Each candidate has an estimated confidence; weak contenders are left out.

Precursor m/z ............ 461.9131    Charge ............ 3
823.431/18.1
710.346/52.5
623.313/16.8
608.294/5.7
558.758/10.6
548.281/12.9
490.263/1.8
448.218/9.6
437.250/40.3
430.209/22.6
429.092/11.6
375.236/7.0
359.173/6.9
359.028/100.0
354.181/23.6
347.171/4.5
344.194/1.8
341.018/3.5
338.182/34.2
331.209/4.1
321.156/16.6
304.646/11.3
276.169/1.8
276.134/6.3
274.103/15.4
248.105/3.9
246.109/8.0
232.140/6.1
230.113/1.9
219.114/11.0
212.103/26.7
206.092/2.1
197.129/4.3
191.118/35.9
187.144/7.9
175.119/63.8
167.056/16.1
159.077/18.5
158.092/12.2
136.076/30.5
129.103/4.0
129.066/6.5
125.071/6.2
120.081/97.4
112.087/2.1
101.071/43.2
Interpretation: AFQTILSE(cam)VYR
Conf.: good, 90%
Calculated mass: 1382.7194 Da
Bond coverage: 9 of 10
Labelled peaks:
| m/z | ion |
|---|---|
| 175.119 | y1 +R |
| 338.182 | y2 +Y |
| 437.250 | y3 +V |
| 623.313 | y4 +E(cam) |
| 710.346 | y5 +S |
| 823.431 | y6 +L |
| 219.114 | b2 +AF |
| 347.171 | b3 +Q |
| 448.218 | b4 +T |
| 158.092 | y1-NH3 |
| 321.156 | y2-NH3 |
| 430.209 | b4-H2O |
| 191.118 | a2 |
| 212.103 | int(QT-H2O) |
| 230.113 | int(QT) |
| 246.109 | int(SE(cam)-CO) |
| 274.103 | int(SE(cam)) |
| 276.134 | int(FQ) |
| 490.263 | int(FQTI) |
| 101.071 | imm. Q |
| 112.087 | imm. R-NH3 |
| 120.081 | imm. F |
| 136.076 | imm. Y |

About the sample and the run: Sample organism: Arabidopsis thaliana. Recorded for this sample: strain: Col-0; material: roots; treatment: naphthyl acetic acid; dose: 5 µM; time: 3 days after treatment (17 days growth); medium: 0.3x Murashige and Skoog, 1% sucrose, liquid; extract: anti-GFP co-immunoprecipitation of crosslinked microsomes. Proteins were cut into peptides with trypsin. The instrument used was Q Exactive.